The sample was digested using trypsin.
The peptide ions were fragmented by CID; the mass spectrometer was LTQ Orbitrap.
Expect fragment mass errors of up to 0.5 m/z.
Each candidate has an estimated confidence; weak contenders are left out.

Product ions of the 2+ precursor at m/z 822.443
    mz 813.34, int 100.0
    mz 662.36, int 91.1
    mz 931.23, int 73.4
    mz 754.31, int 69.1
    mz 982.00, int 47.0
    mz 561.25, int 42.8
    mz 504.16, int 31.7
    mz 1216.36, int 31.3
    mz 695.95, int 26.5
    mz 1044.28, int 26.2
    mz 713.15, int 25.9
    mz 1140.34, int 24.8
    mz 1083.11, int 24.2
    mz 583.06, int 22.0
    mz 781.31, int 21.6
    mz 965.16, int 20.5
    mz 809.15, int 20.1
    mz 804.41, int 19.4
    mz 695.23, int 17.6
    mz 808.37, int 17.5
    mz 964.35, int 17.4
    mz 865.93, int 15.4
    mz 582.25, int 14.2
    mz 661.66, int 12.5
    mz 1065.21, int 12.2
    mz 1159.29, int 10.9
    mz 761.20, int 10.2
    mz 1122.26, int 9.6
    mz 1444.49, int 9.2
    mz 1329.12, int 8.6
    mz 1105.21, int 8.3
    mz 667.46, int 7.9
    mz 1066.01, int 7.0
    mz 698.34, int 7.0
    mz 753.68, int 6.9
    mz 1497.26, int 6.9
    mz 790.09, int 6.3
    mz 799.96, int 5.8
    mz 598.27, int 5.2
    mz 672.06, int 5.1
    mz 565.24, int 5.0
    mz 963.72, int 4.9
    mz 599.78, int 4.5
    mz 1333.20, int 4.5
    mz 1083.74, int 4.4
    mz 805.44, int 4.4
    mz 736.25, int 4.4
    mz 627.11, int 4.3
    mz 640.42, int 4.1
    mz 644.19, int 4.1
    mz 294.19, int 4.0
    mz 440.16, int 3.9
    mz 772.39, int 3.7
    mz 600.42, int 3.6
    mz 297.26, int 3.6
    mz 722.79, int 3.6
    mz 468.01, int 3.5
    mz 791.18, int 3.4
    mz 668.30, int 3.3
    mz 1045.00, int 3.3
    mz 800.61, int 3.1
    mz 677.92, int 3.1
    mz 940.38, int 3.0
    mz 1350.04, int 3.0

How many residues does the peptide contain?
A total of 16 residues.

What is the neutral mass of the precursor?
Neutral mass = 2 × (m/z − 1.00728) = 1642.871 Da.

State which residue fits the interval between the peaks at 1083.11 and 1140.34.
The difference is 57.23, which corresponds to glycine (G), residue mass 57.02.

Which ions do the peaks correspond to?
mz,ion
504.16,y4+
561.25,y5+
662.36,y6+
761.20,y7+
931.23,y9+
1044.28,y10+
1159.29,y11+
1216.36,y12+
1444.49,y14+
722.79,y14++
713.15,b7+
1083.11,b11+
1140.34,b12+
644.19,y6-H2O+
468.01,b5-NH3+
583.06,b6-NH3+
695.23,b7-H2O+
695.95,b7-NH3+
808.37,b8-H2O+
809.15,b8-NH3+
964.35,b10-H2O+
965.16,b10-NH3+
1065.21,b11-H2O+
1122.26,b12-H2O+
813.34,parent-H2O++

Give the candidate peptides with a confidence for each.
QADLGDIIGVTGPIM(ox)K
Estimated confidence: 0.99

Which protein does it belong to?
Lysine--tRNA ligase (lysS, A0A2T5IPC8), residues 111 to 126.